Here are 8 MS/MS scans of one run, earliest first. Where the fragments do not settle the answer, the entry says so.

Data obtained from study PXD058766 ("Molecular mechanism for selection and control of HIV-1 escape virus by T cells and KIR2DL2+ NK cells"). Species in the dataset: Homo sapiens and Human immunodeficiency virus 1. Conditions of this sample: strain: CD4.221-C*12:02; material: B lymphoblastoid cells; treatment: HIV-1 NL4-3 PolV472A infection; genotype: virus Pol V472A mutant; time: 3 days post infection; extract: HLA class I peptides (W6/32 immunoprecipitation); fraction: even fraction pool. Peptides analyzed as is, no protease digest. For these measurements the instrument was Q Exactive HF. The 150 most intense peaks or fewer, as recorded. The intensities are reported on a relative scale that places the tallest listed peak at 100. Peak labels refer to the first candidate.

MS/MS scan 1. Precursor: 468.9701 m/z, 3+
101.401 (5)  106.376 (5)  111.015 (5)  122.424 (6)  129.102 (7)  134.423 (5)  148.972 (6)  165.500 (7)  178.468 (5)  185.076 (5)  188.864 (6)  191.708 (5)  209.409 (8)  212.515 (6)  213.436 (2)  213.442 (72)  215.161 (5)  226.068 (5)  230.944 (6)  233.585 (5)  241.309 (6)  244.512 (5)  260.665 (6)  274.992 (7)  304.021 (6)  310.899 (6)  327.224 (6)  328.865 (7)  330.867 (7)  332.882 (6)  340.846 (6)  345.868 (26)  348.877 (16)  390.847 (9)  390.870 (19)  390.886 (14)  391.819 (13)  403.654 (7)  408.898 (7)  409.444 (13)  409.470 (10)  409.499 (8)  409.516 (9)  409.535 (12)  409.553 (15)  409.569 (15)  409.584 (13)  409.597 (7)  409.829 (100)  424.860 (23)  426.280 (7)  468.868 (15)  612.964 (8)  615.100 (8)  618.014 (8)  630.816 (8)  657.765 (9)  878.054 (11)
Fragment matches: no assignments
What it could be: unknown

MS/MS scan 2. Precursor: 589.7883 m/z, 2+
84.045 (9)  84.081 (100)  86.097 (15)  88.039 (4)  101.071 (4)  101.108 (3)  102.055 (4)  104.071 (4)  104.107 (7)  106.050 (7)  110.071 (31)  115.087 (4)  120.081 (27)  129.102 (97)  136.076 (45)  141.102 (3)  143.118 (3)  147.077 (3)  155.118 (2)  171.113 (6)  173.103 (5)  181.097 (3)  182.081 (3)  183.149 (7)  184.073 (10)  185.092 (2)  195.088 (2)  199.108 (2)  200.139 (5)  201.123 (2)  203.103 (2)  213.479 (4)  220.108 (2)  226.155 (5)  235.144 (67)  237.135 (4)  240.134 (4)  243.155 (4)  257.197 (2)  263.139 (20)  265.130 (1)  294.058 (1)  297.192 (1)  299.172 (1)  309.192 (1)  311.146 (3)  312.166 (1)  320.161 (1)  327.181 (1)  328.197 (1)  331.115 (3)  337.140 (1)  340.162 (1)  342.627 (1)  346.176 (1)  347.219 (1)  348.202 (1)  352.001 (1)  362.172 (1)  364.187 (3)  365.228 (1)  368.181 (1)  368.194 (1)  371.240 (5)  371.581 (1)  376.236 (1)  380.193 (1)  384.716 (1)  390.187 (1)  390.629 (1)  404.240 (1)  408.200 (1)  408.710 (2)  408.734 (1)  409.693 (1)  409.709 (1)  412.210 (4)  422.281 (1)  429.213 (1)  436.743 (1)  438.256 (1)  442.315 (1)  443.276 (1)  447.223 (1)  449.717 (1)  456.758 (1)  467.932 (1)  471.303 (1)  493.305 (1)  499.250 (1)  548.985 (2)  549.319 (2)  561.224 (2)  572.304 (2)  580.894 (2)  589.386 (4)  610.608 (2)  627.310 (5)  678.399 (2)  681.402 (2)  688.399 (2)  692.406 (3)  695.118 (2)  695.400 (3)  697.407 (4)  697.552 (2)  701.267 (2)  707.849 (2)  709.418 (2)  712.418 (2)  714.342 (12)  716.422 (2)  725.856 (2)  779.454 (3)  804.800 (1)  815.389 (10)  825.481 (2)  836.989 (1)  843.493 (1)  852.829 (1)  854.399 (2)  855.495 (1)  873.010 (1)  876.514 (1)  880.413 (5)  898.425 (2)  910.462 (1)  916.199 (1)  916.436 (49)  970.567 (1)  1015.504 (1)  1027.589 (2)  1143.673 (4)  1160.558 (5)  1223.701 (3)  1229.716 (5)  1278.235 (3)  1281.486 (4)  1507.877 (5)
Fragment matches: 106.05 [y1], 627.31 [y5], 714.34 [y6], 815.39 [y7], 408.20 [y7++], 916.44 [y8], 1015.50 [y9], 263.14 [b2], 364.19 [b3], 910.46 [b8], 88.04 [y1-H2O], 898.43 [y8-H2O], 449.72 [y8-H2O++], 499.25 [y9-H2O++], 346.18 [b3-H2O], 447.22 [b4-H2O], 235.14 [a2], 136.08 [Imm-Y]
What it could be:
1) YVTTSTRTYS [99%]
Theoretical neutral mass: 1177.5615 Da
Bonds covered: 7 of 9
Source protein: Vimentin (VIM, P08670)
Residues whose order the peaks leave open: T6-T8

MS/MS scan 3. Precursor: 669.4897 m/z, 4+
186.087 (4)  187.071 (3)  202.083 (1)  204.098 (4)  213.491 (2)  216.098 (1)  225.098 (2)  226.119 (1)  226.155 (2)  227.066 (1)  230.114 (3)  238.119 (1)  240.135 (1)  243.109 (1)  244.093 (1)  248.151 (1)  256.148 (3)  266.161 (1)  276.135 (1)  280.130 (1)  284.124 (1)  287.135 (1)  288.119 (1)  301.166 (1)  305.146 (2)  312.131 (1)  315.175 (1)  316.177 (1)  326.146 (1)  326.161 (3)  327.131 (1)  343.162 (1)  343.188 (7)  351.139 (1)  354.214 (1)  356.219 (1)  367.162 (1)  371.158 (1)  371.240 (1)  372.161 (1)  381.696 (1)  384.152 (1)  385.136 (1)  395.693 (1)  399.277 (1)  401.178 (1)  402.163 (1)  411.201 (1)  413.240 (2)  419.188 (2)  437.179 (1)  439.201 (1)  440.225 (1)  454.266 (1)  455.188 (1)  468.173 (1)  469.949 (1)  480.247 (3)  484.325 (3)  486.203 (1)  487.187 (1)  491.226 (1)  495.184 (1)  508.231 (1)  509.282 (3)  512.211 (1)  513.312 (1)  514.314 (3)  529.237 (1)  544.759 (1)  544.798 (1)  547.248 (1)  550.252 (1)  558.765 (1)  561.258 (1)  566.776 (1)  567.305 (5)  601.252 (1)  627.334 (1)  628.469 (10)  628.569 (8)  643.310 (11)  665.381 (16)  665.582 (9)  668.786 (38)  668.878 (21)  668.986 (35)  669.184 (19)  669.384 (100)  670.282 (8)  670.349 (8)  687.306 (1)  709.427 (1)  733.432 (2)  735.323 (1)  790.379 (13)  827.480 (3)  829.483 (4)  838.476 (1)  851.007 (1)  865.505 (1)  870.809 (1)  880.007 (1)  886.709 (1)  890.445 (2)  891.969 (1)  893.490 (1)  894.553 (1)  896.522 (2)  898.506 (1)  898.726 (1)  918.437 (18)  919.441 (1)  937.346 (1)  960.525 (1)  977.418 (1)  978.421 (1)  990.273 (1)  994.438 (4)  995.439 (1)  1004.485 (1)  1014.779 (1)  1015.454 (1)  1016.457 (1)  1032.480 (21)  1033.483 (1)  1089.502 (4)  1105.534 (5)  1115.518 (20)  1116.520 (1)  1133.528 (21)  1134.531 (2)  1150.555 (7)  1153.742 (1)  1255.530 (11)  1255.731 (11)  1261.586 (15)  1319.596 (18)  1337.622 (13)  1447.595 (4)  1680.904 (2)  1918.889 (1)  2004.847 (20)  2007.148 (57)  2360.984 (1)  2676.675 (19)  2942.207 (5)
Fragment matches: no assignments
What it could be: not identified

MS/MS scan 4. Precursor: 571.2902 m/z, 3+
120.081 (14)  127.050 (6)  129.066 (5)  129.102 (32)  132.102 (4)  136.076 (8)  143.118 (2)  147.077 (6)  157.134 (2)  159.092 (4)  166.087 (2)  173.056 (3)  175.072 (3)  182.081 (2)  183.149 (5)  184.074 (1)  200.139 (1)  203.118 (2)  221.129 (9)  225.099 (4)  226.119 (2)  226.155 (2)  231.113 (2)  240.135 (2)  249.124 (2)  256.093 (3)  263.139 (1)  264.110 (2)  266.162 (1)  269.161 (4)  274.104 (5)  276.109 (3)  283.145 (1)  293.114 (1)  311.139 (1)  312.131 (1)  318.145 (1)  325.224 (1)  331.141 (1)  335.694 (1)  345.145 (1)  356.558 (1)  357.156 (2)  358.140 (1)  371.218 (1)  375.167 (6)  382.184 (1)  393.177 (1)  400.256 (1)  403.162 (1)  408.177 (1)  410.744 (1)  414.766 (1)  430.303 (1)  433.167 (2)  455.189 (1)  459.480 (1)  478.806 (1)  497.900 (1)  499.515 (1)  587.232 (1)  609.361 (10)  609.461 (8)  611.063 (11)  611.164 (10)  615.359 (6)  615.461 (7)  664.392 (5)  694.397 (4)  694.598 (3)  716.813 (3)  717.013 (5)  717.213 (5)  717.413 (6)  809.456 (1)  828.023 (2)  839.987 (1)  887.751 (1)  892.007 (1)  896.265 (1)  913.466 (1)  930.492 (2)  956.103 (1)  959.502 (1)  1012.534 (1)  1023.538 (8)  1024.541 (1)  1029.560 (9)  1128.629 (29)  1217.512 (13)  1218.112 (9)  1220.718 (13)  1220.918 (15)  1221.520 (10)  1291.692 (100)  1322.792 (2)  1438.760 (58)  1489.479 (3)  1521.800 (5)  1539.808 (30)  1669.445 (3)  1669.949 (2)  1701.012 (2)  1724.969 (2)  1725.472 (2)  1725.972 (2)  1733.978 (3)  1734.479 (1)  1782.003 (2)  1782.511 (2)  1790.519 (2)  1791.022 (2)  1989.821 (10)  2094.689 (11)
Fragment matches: 132.10 [y1], 269.16 [y2], 930.49 [y7], 1029.56 [y8], 1128.63 [y9], 1291.69 [y10], 1438.76 [y11], 1539.81 [y12], 173.06 [b2], 274.10 [b3], 913.47 [y7-NH3], 1012.53 [y8-NH3], 1521.80 [y12-H2O], 256.09 [b3-H2O], 403.16 [b4-H2O], 221.13 [int(TF-CO)], 231.11 [int(TF-H2O)], 249.12 [int(TF)], 263.14 [int(YV)], 283.15 [int(FY-CO)], 311.14 [int(FY)], 120.08 [Imm-F], 136.08 [Imm-Y]
What it could be:
1) GDTFYVVSFRRDHL [98%]
Theoretical neutral mass: 1710.8478 Da
Bonds covered: 8 of 13
Source protein: Cyclic AMP-dependent transcription factor ATF-6 alpha (ATF6, P18850)
Residues whose order the peaks leave open: G1-D2, S8-D12

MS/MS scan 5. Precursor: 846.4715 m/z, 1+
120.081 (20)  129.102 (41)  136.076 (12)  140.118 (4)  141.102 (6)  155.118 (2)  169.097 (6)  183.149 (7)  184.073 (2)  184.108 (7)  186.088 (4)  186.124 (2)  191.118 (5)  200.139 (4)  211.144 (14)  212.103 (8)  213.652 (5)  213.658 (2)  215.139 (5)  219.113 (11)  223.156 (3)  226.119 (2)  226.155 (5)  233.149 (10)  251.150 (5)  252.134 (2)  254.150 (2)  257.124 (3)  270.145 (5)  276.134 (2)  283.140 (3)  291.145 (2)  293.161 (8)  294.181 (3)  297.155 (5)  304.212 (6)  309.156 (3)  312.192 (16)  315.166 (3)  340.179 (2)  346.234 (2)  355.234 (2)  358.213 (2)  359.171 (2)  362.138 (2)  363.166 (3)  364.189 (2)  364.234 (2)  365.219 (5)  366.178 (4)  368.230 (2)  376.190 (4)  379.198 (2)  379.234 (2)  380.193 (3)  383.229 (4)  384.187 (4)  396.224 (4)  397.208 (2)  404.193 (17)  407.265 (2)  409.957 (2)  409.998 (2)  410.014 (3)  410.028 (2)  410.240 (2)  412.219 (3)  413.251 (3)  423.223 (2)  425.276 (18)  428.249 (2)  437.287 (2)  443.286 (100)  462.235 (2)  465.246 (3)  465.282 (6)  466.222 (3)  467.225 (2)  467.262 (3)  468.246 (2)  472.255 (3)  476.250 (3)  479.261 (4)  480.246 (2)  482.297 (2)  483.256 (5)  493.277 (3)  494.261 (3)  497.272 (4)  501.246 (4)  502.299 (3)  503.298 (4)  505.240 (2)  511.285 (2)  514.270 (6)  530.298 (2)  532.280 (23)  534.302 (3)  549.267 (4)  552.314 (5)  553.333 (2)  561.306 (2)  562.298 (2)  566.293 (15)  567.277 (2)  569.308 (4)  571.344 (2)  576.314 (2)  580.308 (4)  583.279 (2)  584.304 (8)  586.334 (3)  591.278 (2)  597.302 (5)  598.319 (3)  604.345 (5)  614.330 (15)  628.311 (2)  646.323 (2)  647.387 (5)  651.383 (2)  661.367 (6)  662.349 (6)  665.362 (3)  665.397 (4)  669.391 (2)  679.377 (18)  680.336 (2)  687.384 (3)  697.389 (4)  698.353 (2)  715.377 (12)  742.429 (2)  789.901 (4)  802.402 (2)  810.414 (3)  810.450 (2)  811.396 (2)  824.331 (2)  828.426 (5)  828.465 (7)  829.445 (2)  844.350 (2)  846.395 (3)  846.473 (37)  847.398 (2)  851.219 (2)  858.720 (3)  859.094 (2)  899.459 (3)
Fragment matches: 233.15 [y2], 346.23 [y3], 443.29 [y4], 571.34 [y5], 219.11 [b2], 276.13 [b3], 404.19 [b4], 501.25 [b5], 614.33 [b6], 715.38 [b7], 215.14 [y2-H2O], 425.28 [y4-H2O], 553.33 [y5-H2O], 597.30 [b6-NH3], 698.35 [b7-NH3], 191.12 [a2], 586.33 [a6], 687.38 [a7], 828.47 [parent-H2O], 829.45 [parent-NH3], 846.47 [parent], 257.12 [int(AGQ)], 283.14 [int(GQP)], 294.18 [int(PLT-H2O)], 312.19 [int(PLT)], 396.22 [int(GQPL)], 120.08 [Imm-F]
What it could be:
1) FAGQPLTI [90%]
Theoretical neutral mass: 845.4647 Da
Bonds covered: 6 of 7
Residues whose order the peaks leave open: F1-A2

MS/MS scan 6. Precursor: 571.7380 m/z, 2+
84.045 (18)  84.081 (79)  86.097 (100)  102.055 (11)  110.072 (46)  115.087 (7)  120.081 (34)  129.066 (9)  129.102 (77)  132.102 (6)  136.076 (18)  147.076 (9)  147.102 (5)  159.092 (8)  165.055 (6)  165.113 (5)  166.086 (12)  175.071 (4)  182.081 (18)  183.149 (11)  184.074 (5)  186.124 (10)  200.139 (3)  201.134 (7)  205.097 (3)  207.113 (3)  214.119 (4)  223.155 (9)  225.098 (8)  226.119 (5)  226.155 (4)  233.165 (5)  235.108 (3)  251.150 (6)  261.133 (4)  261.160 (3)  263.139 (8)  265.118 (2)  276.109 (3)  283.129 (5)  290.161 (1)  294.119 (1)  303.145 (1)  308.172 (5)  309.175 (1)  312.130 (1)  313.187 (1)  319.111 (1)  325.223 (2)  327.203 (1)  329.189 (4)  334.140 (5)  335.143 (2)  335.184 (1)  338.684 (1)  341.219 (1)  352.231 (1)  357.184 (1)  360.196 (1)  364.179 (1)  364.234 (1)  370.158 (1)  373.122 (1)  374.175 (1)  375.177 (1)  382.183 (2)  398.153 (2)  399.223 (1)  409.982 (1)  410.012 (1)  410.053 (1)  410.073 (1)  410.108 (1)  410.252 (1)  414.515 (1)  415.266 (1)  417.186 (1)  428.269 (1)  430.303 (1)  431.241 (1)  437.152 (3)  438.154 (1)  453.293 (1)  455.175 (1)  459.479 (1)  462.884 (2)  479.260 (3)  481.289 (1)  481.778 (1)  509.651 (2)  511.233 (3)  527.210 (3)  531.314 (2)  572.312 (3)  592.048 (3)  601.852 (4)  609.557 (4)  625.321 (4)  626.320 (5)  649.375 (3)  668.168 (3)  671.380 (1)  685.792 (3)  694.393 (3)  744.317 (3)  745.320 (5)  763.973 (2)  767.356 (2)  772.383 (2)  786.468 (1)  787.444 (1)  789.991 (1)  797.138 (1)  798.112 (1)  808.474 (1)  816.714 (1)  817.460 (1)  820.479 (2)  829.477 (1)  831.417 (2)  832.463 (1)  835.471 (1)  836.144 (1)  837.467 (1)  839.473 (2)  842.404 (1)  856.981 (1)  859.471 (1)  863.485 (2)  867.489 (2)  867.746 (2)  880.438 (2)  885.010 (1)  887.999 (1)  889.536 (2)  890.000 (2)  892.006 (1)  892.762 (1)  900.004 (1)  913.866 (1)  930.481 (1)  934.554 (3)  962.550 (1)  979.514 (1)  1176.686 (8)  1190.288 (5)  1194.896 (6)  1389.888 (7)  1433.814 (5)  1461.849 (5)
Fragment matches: no assignments
What it could be: unknown

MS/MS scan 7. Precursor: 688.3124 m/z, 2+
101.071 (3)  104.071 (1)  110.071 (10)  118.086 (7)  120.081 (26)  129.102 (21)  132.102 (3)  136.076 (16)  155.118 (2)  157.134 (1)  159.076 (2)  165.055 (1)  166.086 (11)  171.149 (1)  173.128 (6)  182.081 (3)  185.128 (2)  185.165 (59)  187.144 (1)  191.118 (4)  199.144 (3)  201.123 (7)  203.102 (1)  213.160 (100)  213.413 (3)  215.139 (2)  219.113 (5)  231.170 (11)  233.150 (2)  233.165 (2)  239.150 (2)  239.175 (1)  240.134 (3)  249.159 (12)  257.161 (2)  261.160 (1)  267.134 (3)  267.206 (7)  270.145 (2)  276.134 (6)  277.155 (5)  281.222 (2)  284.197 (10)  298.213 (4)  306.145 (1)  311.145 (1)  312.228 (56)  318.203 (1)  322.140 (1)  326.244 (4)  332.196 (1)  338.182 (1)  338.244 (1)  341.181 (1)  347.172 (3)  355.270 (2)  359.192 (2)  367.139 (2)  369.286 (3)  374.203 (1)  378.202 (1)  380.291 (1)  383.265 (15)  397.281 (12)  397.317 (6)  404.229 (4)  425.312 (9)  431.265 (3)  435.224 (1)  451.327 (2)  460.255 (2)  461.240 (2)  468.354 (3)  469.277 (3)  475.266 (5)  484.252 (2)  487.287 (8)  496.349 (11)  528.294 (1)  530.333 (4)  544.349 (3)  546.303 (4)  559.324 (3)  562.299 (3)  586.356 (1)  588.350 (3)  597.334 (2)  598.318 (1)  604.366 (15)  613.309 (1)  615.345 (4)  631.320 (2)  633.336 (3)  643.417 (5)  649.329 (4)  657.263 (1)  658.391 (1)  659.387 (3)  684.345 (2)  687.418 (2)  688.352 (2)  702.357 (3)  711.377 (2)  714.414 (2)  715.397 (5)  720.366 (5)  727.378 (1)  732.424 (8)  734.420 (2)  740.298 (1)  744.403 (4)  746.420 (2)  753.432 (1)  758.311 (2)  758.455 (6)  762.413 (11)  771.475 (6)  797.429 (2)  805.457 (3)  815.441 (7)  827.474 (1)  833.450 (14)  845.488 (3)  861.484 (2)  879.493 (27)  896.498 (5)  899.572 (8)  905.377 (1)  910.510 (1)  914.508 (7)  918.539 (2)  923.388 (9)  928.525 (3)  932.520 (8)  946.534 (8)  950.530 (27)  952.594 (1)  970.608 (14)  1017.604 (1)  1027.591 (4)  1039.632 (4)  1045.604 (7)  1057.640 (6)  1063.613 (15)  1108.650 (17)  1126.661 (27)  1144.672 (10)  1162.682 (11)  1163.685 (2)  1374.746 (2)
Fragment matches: no assignments
What it could be: none found
Seems to contain ions of: IVVLAFQKASSIV (2+, m/z 687.92): 118.09 [y1], 213.16 [b2], 231.17 [y2], 312.23 [b3], 318.20 [y3], 425.31 [b4], 496.35 [b5], 604.37 [y6], 643.42 [b6], 732.42 [y7], 771.48 [b7], 879.49 [y8], 899.57 [b8], 950.53 [y9], 970.61 [b9], 1057.64 [b10], 1063.61 [y10], 1144.67 [b11], 1162.68 [y11]

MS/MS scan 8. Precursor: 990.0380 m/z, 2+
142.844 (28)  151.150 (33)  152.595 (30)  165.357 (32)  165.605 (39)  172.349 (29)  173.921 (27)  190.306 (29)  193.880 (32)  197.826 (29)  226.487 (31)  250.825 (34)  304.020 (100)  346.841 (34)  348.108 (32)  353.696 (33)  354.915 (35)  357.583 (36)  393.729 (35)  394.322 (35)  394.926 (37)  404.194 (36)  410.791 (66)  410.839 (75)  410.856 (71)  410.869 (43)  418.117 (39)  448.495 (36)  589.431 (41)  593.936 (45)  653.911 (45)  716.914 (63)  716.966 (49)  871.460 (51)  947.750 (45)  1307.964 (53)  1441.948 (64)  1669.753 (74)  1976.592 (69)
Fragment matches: no assignments
What it could be: not identified